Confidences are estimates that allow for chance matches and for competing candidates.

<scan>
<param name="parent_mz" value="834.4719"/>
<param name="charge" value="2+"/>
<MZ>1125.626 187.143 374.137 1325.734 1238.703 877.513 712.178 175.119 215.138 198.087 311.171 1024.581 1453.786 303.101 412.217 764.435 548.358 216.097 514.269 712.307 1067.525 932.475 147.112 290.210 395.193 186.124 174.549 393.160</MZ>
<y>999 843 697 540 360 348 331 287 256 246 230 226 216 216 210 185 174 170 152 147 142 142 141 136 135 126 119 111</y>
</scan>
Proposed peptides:
  TIQSITFLSEIFLR | 99%
PTMs: none; Molecular formula: C78H126N18O22; Intensity explained: 64%; Cleavages seen: 9 of 13; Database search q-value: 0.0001; Species: Homo sapiens; Stretches of unproven order: T1-I2, S9-E10, I11-L13
Identified fragments:
175.119,y(1)
187.143,a(2)
198.087,internal-QS-H2O
215.138,b(2)
216.097,internal-QS
412.217,b(4)-H2O
548.358,y(4)
764.435,y(6)
877.513,y(7)
1024.581,y(8)
1125.626,y(9)
1238.703,y(10)
1325.734,y(11)
1453.786,y(12)

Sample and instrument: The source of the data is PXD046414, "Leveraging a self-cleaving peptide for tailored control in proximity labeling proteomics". The material is from Homo sapiens. The sample: material: cells; extract: streptavidin pull-down of biotinylated proteins. Proteins were digested with trypsin. Measured on Q Exactive HF. Processing: isotope clusters collapsed and converted to charge 1; other peaks left as measured.